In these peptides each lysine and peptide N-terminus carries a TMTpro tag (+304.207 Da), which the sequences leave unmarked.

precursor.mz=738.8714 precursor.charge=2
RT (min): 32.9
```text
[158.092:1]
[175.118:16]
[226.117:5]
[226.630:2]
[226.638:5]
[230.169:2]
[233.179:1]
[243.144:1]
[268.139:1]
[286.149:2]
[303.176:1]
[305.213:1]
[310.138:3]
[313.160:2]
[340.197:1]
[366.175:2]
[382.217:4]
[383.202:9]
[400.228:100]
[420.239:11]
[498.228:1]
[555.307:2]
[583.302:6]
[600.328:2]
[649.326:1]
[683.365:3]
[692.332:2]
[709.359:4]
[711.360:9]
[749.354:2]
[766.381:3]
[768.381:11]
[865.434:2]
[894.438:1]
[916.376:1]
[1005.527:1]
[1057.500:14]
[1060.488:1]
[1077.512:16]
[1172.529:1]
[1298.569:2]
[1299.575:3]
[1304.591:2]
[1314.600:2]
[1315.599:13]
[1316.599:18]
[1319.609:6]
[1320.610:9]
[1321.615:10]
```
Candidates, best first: {"DYQGPPDPQR": "secure, 99%"}
Mods: only the fixed ones; Theoretical neutral mass: 1475.7329 Da; Error: -3.2 ppm; Bonds covered: 8 of 9; From protein: Myomesin-3 (Myom3, A2ABU4); Residues: 937-946; Organism: Mus musculus; Measured neutral mass: 1475.728 Da; Order taken from the database: P6-D7
Ions assigned:
```text
[158.092:1] (y1-NH3)
[175.118:16] (y1)
[226.117:5] (PQ internal)
[226.630:2] (unassigned)
[226.638:5] (unassigned)
[230.169:2] (unassigned)
[233.179:1] (unassigned)
[243.144:1] (unassigned)
[268.139:1] (unassigned)
[286.149:2] (y2-NH3)
[303.176:1] (y2)
[305.213:1] (tag ion)
[310.138:3] (PPD internal)
[313.160:2] (unassigned)
[340.197:1] (unassigned)
[366.175:2] (unassigned)
[382.217:4] (y3-H2O)
[383.202:9] (y3-NH3)
[400.228:100] (y3)
[420.239:11] (b1)
[498.228:1] (y4-NH3)
[555.307:2] (a2)
[583.302:6] (b2)
[600.328:2] (unassigned)
[649.326:1] (unassigned)
[683.365:3] (a3)
[692.332:2] (y6-NH3)
[709.359:4] (y6)
[711.360:9] (b3)
[749.354:2] (y7-NH3)
[766.381:3] (y7)
[768.381:11] (b4)
[865.434:2] (b5)
[894.438:1] (y8)
[916.376:1] (unassigned)
[1005.527:1] (unassigned)
[1057.500:14] (y9)
[1060.488:1] (b7-NH3)
[1077.512:16] (b7)
[1172.529:1] (unassigned)
[1298.569:2] (unassigned)
[1299.575:3] (unassigned)
[1304.591:2] (unassigned)
[1314.600:2] (unassigned)
[1315.599:13] (unassigned)
[1316.599:18] (unassigned)
[1319.609:6] (unassigned)
[1320.610:9] (unassigned)
[1321.615:10] (unassigned)
```

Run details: Derived from Mus musculus. Digestion enzyme: trypsin. Which instrument and fragmentation? Orbitrap Exploris 480 and HCD.